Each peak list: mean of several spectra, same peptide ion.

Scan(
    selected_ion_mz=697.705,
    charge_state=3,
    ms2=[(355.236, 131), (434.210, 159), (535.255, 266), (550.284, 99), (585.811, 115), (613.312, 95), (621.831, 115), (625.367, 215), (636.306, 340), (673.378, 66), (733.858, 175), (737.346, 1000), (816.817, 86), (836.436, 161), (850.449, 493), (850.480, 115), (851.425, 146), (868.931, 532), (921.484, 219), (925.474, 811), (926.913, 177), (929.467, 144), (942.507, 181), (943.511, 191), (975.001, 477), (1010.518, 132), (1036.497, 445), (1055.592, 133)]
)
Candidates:
#1 AAVLNRPGYLN(deam)ALTTTMGAR (confident)
Modified residues: deamidation on N11 | Monoisotopic mass: 2090.0943 Da | Matched intensity: 83% | Residues whose order the peaks leave open: N5-R6, P7-Y9, M17-R20
Ions assigned: y7 at 737.346; y17++ at 925.474; y16++ at 868.931; y8 at 850.449; y18++ at 975.001; y10 at 1036.497; y6 at 636.306; y5 at 535.255; y9 at 921.484; b6 at 625.367; b9 13C at 943.511; b9 at 942.507; y14++ at 733.858; y4 at 434.210; b10 at 1055.592; y19++ at 1010.518; b4 at 355.236; b11++ at 585.811

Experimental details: Sample species: Zea mays. Ion dissociation was performed by CID.